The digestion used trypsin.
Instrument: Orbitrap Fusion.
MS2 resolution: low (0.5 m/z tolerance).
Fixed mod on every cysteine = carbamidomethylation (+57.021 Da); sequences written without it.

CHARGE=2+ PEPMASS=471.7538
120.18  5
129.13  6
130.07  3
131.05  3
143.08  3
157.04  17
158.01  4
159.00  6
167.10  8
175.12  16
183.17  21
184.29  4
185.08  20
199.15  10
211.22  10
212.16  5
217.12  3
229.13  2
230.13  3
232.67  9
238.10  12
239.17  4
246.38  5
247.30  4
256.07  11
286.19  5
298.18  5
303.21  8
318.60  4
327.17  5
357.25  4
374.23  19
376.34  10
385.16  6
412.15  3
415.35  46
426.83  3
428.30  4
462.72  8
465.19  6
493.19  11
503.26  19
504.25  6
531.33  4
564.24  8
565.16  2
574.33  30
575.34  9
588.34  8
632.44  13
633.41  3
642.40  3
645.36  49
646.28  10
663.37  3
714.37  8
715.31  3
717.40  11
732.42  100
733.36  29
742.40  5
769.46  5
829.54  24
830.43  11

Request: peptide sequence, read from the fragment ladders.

At charge 2+, a precursor m/z of 471.7538 gives a neutral mass of 941.493 Da.

In the y series, reading runs from the C-terminus and begins at water plus a proton (19.018):
y1 175.12: +156.10 = R
y? 303.21: +128.09 = possibly K/Q, or A + G (order not shown)
y? 374.23: +71.02 = A
y? 503.26: +129.03 = E
y? 574.33: +71.07 = A
y? 645.36: +71.03 = A
y? 732.42: +87.06 = S
y? 829.54: +97.12 = P
Whole peptide (MH+) minus the last y ion: 112.96 = L/I

b series, read from the N-terminus, starting from a proton (1.007):
b2 211.22: +210.21 = possibly L/I + P (order not shown)
b3 298.18: +86.96 = S

Result: LPSAAEA{128.09}R, incomplete where a mass is shown. Mass does not tell L from I, so L stands for either.

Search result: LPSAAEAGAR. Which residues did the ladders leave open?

The gap of 128.09 is GA, calculated 128.059.
The whole peptide comes to 941.493 Da, against 941.493 measured.

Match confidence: 0.99
Peaks accounted for:
| m/z | ion |
|---|---|
| 175.12 | y1 |
| 303.21 | y3 |
| 374.23 | y4 |
| 503.26 | y5 |
| 574.33 | y6 |
| 645.36 | y7 |
| 732.42 | y8 |
| 829.54 | y9 |
| 415.35 | y9^2 |
| 211.22 | b2 |
| 298.18 | b3 |
| 157.04 | y1-H2O |
| 229.13 | y2-NH3 |
| 286.19 | y3-NH3 |
| 357.25 | y4-NH3 |
| 714.37 | y8-H2O |
| 183.17 | a2 |
| 504.25 | y5 isotope |
| 575.34 | y6 isotope |
| 646.28 | y7 isotope |
| 733.36 | y8 isotope |
| 830.43 | y9 isotope |